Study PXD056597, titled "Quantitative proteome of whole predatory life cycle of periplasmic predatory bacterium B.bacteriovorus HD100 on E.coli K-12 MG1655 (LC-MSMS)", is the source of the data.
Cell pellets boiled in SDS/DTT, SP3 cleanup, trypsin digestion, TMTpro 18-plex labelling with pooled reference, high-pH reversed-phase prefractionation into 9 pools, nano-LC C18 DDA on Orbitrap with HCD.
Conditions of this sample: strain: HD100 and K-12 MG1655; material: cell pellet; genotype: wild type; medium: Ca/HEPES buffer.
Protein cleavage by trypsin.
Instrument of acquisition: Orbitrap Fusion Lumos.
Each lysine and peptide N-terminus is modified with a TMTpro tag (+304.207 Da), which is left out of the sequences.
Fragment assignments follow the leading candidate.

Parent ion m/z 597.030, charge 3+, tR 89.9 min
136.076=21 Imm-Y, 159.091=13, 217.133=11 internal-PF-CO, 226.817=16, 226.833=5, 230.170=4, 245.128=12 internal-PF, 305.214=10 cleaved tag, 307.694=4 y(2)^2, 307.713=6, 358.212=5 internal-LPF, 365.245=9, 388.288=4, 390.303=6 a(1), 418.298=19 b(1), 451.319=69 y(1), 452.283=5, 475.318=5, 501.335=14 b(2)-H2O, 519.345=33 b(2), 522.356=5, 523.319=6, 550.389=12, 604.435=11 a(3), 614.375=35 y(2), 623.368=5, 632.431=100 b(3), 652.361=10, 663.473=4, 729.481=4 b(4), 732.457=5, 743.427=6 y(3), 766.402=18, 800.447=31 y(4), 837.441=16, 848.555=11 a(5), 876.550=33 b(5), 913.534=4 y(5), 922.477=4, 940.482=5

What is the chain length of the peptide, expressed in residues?
The peptide has 10 residues.

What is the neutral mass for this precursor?
That works out to 1788.068 Da: (m/z − 1.00728) × 3.

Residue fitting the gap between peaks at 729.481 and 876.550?
Observed 147.069, residue mass 147.068, matched to phenylalanine (F).

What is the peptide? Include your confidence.
ITLPFLGEYK (99%)

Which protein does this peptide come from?
Efflux pump component MtrF (mtrF, Q6MHA6), residues 236 to 245.

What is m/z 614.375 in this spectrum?
At m/z 614.375: y(2), corresponding to the last 2 residues (YK), charge 1+.

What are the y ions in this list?
y1, y2, y3, y4 and y5.

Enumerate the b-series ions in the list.
b1, b2, b3, b4 and b5.